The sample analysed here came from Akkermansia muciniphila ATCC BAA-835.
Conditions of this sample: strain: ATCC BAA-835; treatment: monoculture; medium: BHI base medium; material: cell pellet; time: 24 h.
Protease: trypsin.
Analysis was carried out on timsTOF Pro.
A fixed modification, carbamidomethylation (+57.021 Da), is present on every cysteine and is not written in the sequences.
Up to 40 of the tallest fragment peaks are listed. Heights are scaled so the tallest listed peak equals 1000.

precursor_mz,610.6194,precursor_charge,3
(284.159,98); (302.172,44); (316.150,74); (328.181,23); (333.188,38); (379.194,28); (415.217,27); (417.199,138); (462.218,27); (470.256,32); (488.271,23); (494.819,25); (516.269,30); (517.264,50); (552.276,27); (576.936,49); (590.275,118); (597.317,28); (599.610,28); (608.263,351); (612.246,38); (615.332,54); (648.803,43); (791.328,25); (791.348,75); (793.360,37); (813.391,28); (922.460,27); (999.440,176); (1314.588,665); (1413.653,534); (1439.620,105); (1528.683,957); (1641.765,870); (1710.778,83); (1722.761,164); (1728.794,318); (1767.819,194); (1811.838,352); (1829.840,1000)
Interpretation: TSLDVVSEHAAEEESAR
Conf.: 99%
Modifications: none
Taxon: Akkermansia muciniphila
Neutral mass: 1828.836 Da
Assigned peaks: 284.159: b3-18, 302.172: b3, 316.150: int. SLD, 333.188: y3, 415.217: int. SLDV, 417.199: b4, 488.271: a5, 516.269: b5, 576.936: y16^3, 597.317: b6-18, 608.263: y11^2, 615.332: b6, 791.348: y7, 813.391: b8-18, 999.440: y9, 1314.588: y12, 1413.653: y13, 1528.683: y14, 1641.765: y15, 1710.778: y16-18, 1728.794: y16, 1829.840: prec